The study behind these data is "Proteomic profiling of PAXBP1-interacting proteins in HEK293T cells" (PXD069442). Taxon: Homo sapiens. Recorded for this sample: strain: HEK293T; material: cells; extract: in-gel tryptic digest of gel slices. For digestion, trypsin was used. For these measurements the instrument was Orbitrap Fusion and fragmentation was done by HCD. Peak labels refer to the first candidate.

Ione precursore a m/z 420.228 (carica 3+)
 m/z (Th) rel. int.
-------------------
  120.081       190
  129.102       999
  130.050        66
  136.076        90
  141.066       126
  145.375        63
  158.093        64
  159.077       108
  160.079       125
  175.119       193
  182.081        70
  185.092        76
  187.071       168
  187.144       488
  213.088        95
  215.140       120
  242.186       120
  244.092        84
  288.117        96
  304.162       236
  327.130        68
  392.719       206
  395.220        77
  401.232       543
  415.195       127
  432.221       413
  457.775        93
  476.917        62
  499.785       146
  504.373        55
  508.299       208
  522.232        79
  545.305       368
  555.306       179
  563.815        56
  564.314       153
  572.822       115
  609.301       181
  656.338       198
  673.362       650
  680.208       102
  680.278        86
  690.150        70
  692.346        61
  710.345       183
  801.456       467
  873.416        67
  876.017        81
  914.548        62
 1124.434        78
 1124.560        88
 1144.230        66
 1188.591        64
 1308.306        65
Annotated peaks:
m/z 158.09: y1-17
m/z 159.08: GE-28 internal
m/z 175.12: y1
m/z 187.07: GE internal
m/z 187.14: TI-28 internal
m/z 215.14: TI internal
m/z 242.19: IK internal
m/z 244.09: b3
m/z 288.12: GET internal
m/z 304.16: y2
m/z 327.13: b4-18
m/z 392.72: y6-17^2
m/z 401.23: y6^2
m/z 415.20: y3-17
m/z 432.22: y3
m/z 457.78: y7^2
m/z 499.79: y8-17^2
m/z 508.30: y8^2
m/z 545.31: y4
m/z 563.82: y9-18^2
m/z 572.82: y9^2
m/z 656.34: y5-17
m/z 673.36: y5
m/z 801.46: y6
m/z 914.55: y7
Peptide: GGETIKQLQER 0.99
PTMs: none
Intensity explained: 59%
Cleavages seen: 9 of 10
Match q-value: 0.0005
Precursor neutral mass: 1257.662 Da
Order not shown by the fragments: none